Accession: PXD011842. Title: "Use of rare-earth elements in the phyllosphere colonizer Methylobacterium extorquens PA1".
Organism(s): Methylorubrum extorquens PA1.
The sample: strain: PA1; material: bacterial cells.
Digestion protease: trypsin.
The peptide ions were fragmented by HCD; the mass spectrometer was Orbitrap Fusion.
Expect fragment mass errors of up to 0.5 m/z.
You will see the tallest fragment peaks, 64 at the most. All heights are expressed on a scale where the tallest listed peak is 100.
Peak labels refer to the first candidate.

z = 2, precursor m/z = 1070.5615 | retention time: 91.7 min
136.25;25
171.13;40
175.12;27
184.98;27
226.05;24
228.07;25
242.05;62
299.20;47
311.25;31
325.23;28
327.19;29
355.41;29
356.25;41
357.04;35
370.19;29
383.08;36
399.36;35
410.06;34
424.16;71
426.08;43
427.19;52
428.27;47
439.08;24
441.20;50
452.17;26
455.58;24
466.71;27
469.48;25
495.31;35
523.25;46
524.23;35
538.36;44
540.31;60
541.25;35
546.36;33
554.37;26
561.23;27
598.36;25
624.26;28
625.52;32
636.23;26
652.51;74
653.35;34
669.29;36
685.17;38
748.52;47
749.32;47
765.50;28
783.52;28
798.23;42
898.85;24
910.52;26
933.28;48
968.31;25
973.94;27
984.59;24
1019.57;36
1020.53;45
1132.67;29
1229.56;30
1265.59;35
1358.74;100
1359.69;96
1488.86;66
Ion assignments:
175.12: y1 +R
546.36: y4 +EEL
748.52: y6 +SD
1019.57: y9 +SAL
1132.67: y10 +I
1358.74: y12 +PE
171.13: b2 +VA
242.05: b3 +A
355.41: b4 +I
469.48: b5 +N
540.31: b6 +A
452.17: b5-NH3
523.25: b6-NH3
765.50: b8-NH3
327.19: a4
1359.69: y12 13C
First choice: VAAINALEPEISALSDEELR (secure, 99%)
Mods: none; Theoretical neutral mass: 2139.1059 Da; Precursor mass error: +1.2 ppm; Intensity explained: 29%; Bond coverage: 11 of 19; Precursor neutral mass: 2139.108 Da; Residues whose order the peaks leave open: V1-A2, L7-E8, P9-E10, S12-L14, S15-D16, E17-L19